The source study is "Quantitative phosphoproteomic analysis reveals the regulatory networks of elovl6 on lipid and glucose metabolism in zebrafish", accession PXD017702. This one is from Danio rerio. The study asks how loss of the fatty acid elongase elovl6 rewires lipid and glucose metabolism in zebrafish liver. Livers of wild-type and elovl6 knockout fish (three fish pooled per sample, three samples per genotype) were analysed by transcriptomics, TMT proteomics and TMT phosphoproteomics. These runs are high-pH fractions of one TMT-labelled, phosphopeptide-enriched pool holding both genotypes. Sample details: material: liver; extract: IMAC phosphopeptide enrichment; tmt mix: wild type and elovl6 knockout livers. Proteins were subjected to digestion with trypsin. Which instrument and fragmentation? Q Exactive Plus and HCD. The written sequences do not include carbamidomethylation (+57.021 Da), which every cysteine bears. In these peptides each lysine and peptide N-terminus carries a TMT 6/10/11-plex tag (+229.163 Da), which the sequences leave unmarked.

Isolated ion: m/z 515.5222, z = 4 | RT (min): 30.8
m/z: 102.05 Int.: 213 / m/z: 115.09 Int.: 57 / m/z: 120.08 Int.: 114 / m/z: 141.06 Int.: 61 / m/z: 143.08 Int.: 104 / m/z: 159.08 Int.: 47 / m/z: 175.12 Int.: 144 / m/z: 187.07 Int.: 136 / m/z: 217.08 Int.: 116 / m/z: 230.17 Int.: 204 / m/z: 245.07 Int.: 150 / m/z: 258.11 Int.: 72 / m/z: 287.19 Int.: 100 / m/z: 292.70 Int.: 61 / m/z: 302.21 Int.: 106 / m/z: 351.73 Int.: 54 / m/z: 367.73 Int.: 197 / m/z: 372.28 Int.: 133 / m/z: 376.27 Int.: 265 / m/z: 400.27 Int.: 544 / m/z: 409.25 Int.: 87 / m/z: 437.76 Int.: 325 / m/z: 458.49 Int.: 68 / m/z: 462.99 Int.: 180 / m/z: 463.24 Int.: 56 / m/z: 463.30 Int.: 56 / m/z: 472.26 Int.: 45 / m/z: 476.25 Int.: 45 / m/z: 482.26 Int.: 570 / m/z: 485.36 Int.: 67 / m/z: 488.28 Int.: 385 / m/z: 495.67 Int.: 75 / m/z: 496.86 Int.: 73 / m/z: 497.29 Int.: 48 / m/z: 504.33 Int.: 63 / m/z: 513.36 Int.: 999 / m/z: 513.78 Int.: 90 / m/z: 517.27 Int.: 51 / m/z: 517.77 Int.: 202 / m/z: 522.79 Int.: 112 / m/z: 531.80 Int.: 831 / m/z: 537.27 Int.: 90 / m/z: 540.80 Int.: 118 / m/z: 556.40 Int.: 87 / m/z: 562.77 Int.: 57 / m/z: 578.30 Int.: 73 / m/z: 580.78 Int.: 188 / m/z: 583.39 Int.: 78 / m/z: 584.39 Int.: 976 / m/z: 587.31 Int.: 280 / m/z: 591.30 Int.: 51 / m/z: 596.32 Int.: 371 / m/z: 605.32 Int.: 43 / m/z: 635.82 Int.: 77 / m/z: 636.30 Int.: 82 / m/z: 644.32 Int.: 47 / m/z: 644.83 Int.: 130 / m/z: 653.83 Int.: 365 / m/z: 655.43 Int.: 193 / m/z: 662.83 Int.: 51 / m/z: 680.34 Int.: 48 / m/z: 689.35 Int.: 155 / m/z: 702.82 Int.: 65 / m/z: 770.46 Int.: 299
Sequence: GILAADESTGT[+79.9663]MAKR 0.98
Modified residues: phosphorylation on T11 | Elemental formula: C78[13C]8H150N21[15N]2O30PS | Error: +0.5 ppm | Bonds covered: 11 of 14 | Residues whose order the peaks leave open: T9-T11, A13-K14
Labelled peaks: {"y(1)": 175.12, "y(3)++": 302.21, "y(4)++": 367.73, "y(7)++": 537.27, "y(8)++": 580.78, "y(10)++": 702.82, "b(1)": 287.19, "b(2)": 400.27, "b(3)": 513.36, "b(4)": 584.39, "b(5)": 655.43, "b(6)": 770.46, "y(5)-H3PO4++": 409.25, "y(6)-H3PO4++": 437.76, "y(7)-H3PO4++": 488.28, "y(8)-H3PO4++": 531.80, "y(9)-H3PO4++": 596.32, "y(9)-H2O++": 636.30, "y(10)-H3PO4++": 653.83, "y(11)-H3PO4++": 689.35, "a(2)": 372.28, "a(3)": 485.36, "a(4)": 556.40, "internal AA-CO": 115.09, "internal TG-H2O": 141.06, "internal AA": 143.08, "internal TG": 159.08, "internal AD": 187.07, "internal ES": 217.08, "internal DE": 245.07, "internal AAD": 258.11, "imm. E": 102.05, "intact tag": 230.17}